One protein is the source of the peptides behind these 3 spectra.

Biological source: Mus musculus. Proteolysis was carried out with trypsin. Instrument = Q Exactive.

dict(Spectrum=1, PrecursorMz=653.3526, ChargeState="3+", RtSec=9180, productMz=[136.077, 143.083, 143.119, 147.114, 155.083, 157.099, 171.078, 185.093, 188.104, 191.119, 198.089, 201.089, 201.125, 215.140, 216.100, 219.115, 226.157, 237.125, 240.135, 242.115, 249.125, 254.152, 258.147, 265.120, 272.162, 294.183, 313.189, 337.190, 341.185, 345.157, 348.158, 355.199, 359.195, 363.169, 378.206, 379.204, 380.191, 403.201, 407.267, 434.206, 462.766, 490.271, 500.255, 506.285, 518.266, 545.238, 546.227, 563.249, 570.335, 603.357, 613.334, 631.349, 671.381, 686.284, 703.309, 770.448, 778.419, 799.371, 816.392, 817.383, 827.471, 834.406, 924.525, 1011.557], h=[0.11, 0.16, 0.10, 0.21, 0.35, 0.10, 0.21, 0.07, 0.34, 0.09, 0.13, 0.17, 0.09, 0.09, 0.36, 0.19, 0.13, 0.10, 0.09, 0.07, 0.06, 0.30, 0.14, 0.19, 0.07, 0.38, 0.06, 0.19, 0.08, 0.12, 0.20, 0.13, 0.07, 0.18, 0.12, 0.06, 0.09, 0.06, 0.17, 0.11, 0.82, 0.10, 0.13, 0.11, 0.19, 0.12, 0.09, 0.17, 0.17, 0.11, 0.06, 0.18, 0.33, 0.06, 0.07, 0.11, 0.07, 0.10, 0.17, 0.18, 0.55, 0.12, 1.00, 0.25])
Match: NTFAEITGLSPGVTYLFK, 99%
What each peak is: {"immonium Y": 136.077, "y1": 147.114, "int(PG)": 155.083, "int(GV)": 157.099, "int(SP)": 185.093, "a2": 188.104, "int(FA-CO)": 191.119, "b2-H2O": 198.089, "int(AE)": 201.089, "int(LS)": 201.125, "int(IT)": 215.140, "b2": 216.100, "int(FA)": 219.115, "int(TY-CO)": 237.125, "int(GLS-H2O)": 240.135, "int(SPG)": 242.115, "int(TF)": 249.125, "int(PGV)": 254.152, "int(GLS)": 258.147, "int(TY)": 265.120, "int(ITG)": 272.162, "y2": 294.183, "int(SPGV)": 341.185, "b3-H2O": 345.157, "int(FAE)": 348.158, "int(GLSP)": 355.199, "int(TGLS)": 359.195, "b3": 363.169, "int(TYL)": 378.206, "y3": 407.267, "b4": 434.206, "y8 2+": 462.766, "y9 2+": 506.285, "int(PGVTY)": 518.266, "b5-H2O": 545.238, "b5-NH3": 546.227, "b5": 563.249, "y4": 570.335, "int(PGVTYL)": 631.349, "y5": 671.381, "y6": 770.448, "b8-H2O": 816.392, "b8-NH3": 817.383, "y7": 827.471, "b8": 834.406, "y8": 924.525, "y9": 1011.557}

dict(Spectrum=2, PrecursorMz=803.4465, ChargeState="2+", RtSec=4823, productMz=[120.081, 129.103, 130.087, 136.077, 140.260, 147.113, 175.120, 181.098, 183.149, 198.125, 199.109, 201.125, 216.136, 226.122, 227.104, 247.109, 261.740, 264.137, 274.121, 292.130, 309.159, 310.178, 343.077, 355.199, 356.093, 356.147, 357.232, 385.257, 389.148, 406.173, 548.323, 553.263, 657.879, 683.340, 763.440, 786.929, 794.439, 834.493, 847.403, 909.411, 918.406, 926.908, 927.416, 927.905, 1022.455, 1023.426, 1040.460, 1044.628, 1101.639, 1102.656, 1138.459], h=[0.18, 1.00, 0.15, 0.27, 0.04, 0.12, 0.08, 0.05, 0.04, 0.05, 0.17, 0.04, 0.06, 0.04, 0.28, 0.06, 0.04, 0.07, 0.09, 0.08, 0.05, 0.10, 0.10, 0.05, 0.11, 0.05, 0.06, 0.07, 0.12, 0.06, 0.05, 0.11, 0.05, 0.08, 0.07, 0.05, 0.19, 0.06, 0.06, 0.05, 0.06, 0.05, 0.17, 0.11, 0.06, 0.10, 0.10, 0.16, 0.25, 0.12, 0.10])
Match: QYNVGPLASKYPLR, 99%
What each peak is: {"immonium Y": 136.077, "y1": 175.120, "a2": 264.137, "b2-H2O": 274.121, "b2": 292.130, "y3": 385.257, "b3-NH3": 389.148, "b3": 406.173, "y4": 548.323, "y12 2+": 657.879, "y6": 763.440, "precursor-H2O 2+": 794.439, "y7": 834.493, "y9": 1044.628, "y10": 1101.639}

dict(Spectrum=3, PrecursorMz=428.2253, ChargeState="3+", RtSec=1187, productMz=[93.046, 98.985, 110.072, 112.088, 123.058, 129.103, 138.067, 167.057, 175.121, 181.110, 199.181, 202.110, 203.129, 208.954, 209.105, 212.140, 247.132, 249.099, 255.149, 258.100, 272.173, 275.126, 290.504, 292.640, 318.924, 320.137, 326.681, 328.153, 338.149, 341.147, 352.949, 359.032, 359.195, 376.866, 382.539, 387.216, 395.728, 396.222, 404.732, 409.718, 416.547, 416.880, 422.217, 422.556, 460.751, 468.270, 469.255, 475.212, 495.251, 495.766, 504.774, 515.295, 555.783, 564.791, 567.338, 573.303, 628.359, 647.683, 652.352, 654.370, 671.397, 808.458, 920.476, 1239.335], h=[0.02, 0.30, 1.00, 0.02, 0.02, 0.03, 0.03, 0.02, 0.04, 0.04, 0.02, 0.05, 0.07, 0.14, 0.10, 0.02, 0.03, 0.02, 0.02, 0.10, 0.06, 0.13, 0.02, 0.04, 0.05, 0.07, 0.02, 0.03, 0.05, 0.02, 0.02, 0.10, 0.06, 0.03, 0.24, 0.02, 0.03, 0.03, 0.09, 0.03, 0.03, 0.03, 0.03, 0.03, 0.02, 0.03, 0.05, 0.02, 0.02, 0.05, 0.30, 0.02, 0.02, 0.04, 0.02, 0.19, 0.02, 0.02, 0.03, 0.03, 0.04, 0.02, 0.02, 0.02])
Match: HHAEHSVGRPR, 99%
What each peak is: {"immonium H": 110.072, "immonium R-NH3": 112.088, "b2 2+": 138.067, "y1": 175.121, "int(HA-CO)": 181.110, "int(HA)": 209.105, "a2": 247.132, "y2-NH3": 255.149, "y2": 272.173, "b2": 275.126, "int(HAE-H2O)": 320.137, "b3-H2O": 328.153, "int(HAE)": 338.149, "b6-H2O 2+": 341.147, "y10 3+": 382.539, "y7-H2O 2+": 395.728, "y7-NH3 2+": 396.222, "y7 2+": 404.732, "precursor-H2O 3+": 422.217, "precursor-H2O 3+ isotope": 422.556, "y4-NH3": 468.270, "y8 2+": 469.255, "b4": 475.212, "y9-H2O 2+": 495.766, "y9 2+": 504.774, "y10-NH3 2+": 564.791, "y5-NH3": 567.338, "y10 2+": 573.303, "y6-NH3": 654.370, "y6": 671.397, "y7": 808.458, "y8-NH3": 920.476}

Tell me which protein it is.
Fibronectin (Fn1, P11276).